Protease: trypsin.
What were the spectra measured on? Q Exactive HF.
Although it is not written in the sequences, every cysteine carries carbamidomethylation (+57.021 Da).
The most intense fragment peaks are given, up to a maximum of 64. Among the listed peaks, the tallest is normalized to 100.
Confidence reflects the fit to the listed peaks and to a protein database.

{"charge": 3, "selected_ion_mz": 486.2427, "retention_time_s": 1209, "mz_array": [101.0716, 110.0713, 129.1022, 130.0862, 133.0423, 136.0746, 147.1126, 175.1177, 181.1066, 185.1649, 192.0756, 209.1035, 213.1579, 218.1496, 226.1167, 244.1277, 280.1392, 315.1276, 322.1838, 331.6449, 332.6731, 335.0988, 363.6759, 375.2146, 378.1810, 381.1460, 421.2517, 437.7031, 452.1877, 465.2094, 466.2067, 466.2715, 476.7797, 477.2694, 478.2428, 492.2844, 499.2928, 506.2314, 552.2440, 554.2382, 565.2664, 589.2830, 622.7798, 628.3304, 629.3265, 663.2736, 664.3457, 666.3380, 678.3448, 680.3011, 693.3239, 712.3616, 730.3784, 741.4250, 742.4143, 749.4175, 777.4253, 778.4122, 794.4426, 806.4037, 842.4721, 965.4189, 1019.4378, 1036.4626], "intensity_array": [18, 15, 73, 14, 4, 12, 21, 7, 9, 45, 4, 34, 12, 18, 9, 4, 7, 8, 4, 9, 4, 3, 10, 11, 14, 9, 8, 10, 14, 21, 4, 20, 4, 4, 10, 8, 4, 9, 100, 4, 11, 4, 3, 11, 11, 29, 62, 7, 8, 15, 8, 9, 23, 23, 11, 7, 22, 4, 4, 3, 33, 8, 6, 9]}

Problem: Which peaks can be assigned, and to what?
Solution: y1+ 147.1126 | y2+ 218.1496 | y3+ 378.1810 | y4+ 465.2094 | y5+ 552.2440 | y6+ 680.3011 | y9+ 965.4189 | y10+ 1036.4626 | y12++ 622.7798 | b2+ 213.1579 | b4+ 421.2517 | b5+ 492.2844 | b7+ 664.3457 | b7++ 332.6731 | b8+ 777.4253 | y1-H2O+ 129.1022 | y1-NH3+ 130.0862 | y6-NH3+ 663.2736 | y6-H2O++ 331.6449 | y10-NH3+ 1019.4378 | a2+ 185.1649 | int AH-CO 181.1066 | int AH 209.1035 | int AHA 280.1392 | int IAH 322.1838 | int SSC 335.0988 | imm. Q 101.0716 | imm. H 110.0713 | imm. C(cam) 133.0423

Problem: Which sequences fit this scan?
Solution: VIAHAGDLQSSCAK (very likely)